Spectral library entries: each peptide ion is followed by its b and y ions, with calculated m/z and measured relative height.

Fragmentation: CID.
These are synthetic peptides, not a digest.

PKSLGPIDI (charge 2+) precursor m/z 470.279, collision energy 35
132.102=1 y1
226.155=6 b2
242.150=1 b5²⁺
247.129=18 y2
290.676=1 b6²⁺
313.187=1 b3
347.218=7 b7²⁺
360.213=1 y3
404.732=100 b8²⁺
426.271=9 b4
457.266=5 y4
483.293=4 b5
514.287=11 y5
580.345=2 b6
627.371=2 y6
693.429=31 b7
714.403=5 y7
808.456=10 b8
842.498=4 y8

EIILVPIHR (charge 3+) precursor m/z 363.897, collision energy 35
156.593=1 y2²⁺
175.119=1 y1
213.135=5 y3²⁺
243.134=1 b2
261.661=50 y4²⁺
311.195=100 y5²⁺
312.178=35 y2
356.218=1 b3
367.737=24 y6²⁺
424.279=35 y7²⁺
425.262=3 y3
458.287=1 b8²⁺
469.302=1 b4
480.821=1 y8²⁺
522.315=16 y4
568.370=1 b5
621.383=1 y5
665.423=1 b6
734.467=1 y6

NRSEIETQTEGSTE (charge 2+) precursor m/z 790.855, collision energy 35
249.108=13 y2
271.151=5 b2
336.140=5 y3
358.183=4 b3
393.162=10 y4
487.226=20 b4
522.204=18 y5
530.257=2 b9²⁺
594.778=5 b10²⁺
600.310=71 b5
623.252=82 y6
623.289=82 b11²⁺
666.805=22 b12²⁺
717.329=43 b13²⁺
729.353=83 b6
751.310=32 y7
830.400=40 b7
852.358=59 y8
958.459=98 b8
981.401=37 y9
1059.506=50 b9
1094.485=12 y10
1188.549=100 b10
1223.527=2 y11
1245.571=31 b11
1310.559=8 y12
1332.603=45 b12
1433.650=2 b13

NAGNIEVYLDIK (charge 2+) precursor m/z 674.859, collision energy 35
186.087=1 b2
243.109=5 b3
260.197=11 y2
357.152=14 b4
375.224=19 y3
440.245=1 y7²⁺
470.236=33 b5
488.308=18 y4
496.787=1 y8²⁺
553.808=3 y9²⁺
582.319=18 y10²⁺
599.278=9 b6
617.838=10 y11²⁺
651.371=41 y5
698.347=7 b7
750.440=28 y6
861.410=11 b8
879.482=100 y7
974.494=10 b9
992.566=37 y8
1089.521=13 b10
1106.609=15 y9
1163.631=43 y10
1202.605=7 b11
1234.668=1 y11

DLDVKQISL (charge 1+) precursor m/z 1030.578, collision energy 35
344.145=18 b3
443.214=17 b4
571.309=5 b5
588.372=18 y5
687.440=17 y6
699.367=45 b6
802.467=3 y7
812.451=100 b7
899.483=36 b8
915.551=9 y8

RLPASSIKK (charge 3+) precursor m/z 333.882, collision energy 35
138.108=1 y2²⁺
147.113=17 y1
184.126=51 b3²⁺
194.650=5 y3²⁺
219.645=6 b4²⁺
238.166=29 y4²⁺
263.161=13 b5²⁺
270.192=100 b2
275.208=18 y2
281.682=60 y5²⁺
306.677=4 b6²⁺
317.200=6 y6²⁺
363.219=3 b7²⁺
365.727=4 y7²⁺
367.245=3 b3
388.292=28 y3
422.269=7 y8²⁺
427.266=8 b8²⁺
438.282=87 b4
475.324=52 y4
525.314=16 b5
562.356=48 y5
612.346=7 b6
633.393=4 y6
725.430=3 b7
730.446=1 y7

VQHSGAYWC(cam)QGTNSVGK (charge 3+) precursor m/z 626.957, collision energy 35
183.100=1 b3²⁺
204.134=13 y2
228.134=2 b2
255.127=1 b5²⁺
303.166=5 y6²⁺
303.203=5 y3
331.677=1 y7²⁺
365.193=3 b3
372.177=2 b7²⁺
390.235=8 y4
395.706=8 y8²⁺
465.217=29 b8²⁺
475.722=46 y9²⁺
504.278=11 y5
509.247=2 b5
545.232=43 b9²⁺
568.761=29 y10²⁺
580.284=15 b6
605.325=18 y6
609.261=51 b10²⁺
637.772=9 b11²⁺
650.293=11 y11²⁺
662.347=100 y7
685.812=1 y12²⁺
688.296=10 b12²⁺
714.322=2 y13²⁺
743.347=43 b7
745.318=15 b13²⁺
757.838=5 y14²⁺
788.833=9 b14²⁺
790.405=65 y8
826.368=4 y15²⁺
838.368=51 b15²⁺
866.878=14 b16²⁺
929.426=32 b8
950.436=30 y9
1089.457=11 b9
1136.515=2 y10
1217.516=1 b10
1274.537=1 b11
1299.579=1 y11
1375.585=1 b12
1427.637=1 y13

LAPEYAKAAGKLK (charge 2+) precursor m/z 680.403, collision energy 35
260.197=1 y2
282.181=1 b3
294.197=1 y6²⁺
358.245=1 y7²⁺
387.213=1 b7²⁺
388.292=1 y3
411.224=1 b4
422.732=1 b8²⁺
445.313=2 y4
475.295=2 y9²⁺
516.350=2 y5
539.816=1 y10²⁺
550.809=1 b11²⁺
574.287=1 b5
587.388=7 y6
588.343=100 y11²⁺
607.351=2 b12²⁺
623.861=7 y12²⁺
645.324=1 b6
715.482=3 y7
773.419=1 b7
786.520=4 y8
844.456=1 b8
915.493=2 b9
949.583=5 y9
972.515=1 b10
1078.625=1 y10
1100.610=2 b11
1175.678=4 y11
1213.694=1 b12
1246.715=1 y12